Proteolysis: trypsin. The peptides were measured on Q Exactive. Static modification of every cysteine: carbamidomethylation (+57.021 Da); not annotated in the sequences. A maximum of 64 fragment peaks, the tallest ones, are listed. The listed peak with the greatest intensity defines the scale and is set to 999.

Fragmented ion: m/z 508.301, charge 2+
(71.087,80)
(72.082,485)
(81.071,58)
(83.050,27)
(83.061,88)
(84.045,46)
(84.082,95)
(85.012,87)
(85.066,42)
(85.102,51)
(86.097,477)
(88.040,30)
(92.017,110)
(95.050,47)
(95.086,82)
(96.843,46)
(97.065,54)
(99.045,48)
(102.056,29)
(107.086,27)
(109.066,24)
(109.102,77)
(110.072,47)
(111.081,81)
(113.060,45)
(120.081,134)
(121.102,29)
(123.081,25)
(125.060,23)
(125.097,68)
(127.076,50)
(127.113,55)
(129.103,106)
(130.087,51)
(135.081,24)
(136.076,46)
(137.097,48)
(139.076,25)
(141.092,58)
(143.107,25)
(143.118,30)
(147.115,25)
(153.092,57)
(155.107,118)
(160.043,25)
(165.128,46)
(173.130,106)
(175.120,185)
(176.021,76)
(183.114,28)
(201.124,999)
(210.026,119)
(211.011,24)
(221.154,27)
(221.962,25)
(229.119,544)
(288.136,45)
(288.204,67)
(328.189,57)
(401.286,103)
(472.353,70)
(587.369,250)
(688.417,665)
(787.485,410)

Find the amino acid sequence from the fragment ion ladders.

A neutral mass of 1014.587 Da follows from the precursor at m/z 508.301 with charge 2+.

y ladder from the C-terminus, baseline water + proton = 19.018:
y1 175.120: +156.102 = R
y2 288.204: +113.084 = L/I
y3 401.286: +113.082 = L/I
y4 587.369: +186.083 = W
y5 688.417: +101.048 = T
y6 787.485: +99.068 = V
From the final y ion to the whole peptide (MH+): 228.11 = a gap consistent with D + L/I, or E + V, or M + P

b fragments, read from the N-terminus, starting with one proton (1.007):
b2 229.119: +228.112 = a gap consistent with D + L/I, or E + V, or M + P
b3 328.189: +99.070 = V

Together the steps give <228.112>VTWLLR, with each open stretch written as its mass. Each L may be isoleucine.

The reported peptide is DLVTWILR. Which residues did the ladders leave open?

DL accounts for the 228.112 gap (calc. 228.111).
The peptide's calculated mass is 1014.586 Da.

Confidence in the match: very high
Ions assigned:
175.120 y1
288.204 y2
401.286 y3
587.369 y4
688.417 y5
787.485 y6
229.119 b2
328.189 b3
88.040 a1
201.124 a2
288.136 internal TW
72.082 immonium V
86.097 immonium L/I